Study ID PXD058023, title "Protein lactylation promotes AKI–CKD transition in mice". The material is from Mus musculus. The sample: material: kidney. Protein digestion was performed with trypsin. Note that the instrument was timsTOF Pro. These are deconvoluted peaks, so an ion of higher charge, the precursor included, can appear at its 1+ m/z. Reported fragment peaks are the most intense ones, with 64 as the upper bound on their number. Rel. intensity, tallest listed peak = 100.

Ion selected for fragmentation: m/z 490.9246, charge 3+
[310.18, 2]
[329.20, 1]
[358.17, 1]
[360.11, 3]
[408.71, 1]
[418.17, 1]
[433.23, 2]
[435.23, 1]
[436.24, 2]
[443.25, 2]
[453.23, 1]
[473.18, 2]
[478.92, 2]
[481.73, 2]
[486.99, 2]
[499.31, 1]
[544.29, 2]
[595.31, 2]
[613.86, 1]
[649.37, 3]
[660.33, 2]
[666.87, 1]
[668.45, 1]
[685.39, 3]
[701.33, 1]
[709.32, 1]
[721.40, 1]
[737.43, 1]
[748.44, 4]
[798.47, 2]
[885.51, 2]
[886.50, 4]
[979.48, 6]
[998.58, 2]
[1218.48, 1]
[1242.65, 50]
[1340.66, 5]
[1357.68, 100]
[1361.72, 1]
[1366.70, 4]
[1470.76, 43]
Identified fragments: 435.23 [y3+], 649.37 [y4+], 748.44 [y5+], 885.51 [y6+], 443.25 [y6++], 998.58 [y7+], 1242.65 [y9+], 1357.68 [y10+], 453.23 [y10+++], 358.17 [b3+], 473.18 [b4+], 1340.66 [y10-NH3+], 1470.76 [precursor+], 360.11 [internal DED]
Peptide candidates: {"LDEDLHVK[hydroxyisobutyryl]YPR": "high"}
Theoretical neutral mass: 1469.7514 Da; Protein match: Solute carrier family 12 member 4 (Slc12a4, Q9JIS8); Neutral mass: 1469.752 Da; Stretches of unproven order: Y9-R11